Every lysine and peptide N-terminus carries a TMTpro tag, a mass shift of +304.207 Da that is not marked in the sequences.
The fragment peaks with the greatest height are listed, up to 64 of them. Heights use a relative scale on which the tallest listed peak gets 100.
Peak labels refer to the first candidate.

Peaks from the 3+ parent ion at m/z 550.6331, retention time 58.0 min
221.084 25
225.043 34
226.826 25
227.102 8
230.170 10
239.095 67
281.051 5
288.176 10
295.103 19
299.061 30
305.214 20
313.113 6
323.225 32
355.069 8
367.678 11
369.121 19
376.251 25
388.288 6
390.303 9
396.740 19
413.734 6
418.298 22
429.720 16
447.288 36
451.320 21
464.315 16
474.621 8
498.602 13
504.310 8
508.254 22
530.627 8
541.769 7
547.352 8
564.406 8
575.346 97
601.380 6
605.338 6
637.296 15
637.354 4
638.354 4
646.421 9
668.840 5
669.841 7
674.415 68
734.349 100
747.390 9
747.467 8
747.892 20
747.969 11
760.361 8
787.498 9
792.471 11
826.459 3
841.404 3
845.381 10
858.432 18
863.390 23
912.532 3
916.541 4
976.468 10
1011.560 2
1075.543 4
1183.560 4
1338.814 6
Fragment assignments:
y4: 508.254
y5 +E: 637.296
y6 +P: 734.349
y6^2: 367.678
y7 +E: 863.390
y8 +L: 976.468
y9 +V: 1075.543
b1 +A: 376.251
b2 +A: 447.288
b3 +Q: 575.346
b4 +V: 674.415
b5 +L: 787.498
b6 +E: 916.541
y7-18: 845.381
a3: 547.352
a4: 646.421
EP internal: 227.102
whole tag: 305.214
Call: AAQVLEPEMTTR
Posterior probability: 0.99
Molecular formula: C64[13C]7H121N17[15N]2O23S; Precursor mass error: -0.3 ppm; Intensity explained: 45%; Backbone bonds with an ion: 8 of 11; Organism: Bdellovibrio bacteriovorus; Neutral mass: 1648.877 Da; Order taken from the database: M9-R12

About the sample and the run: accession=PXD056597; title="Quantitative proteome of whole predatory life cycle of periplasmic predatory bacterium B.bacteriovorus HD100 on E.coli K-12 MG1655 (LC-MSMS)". The sample originates from Bdellovibrio bacteriovorus HD100. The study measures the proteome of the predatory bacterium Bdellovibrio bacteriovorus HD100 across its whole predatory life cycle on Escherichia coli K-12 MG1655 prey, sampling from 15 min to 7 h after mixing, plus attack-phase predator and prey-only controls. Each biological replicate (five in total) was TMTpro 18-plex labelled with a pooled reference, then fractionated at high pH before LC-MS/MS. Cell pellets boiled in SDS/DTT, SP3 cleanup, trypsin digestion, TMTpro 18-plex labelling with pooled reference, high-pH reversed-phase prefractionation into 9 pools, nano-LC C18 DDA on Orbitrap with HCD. Conditions of this sample: strain: HD100 and K-12 MG1655; material: cell pellet; genotype: wild type; medium: Ca/HEPES buffer. Proteins were proteolysed with trypsin. Analysis was carried out on Orbitrap Fusion Lumos.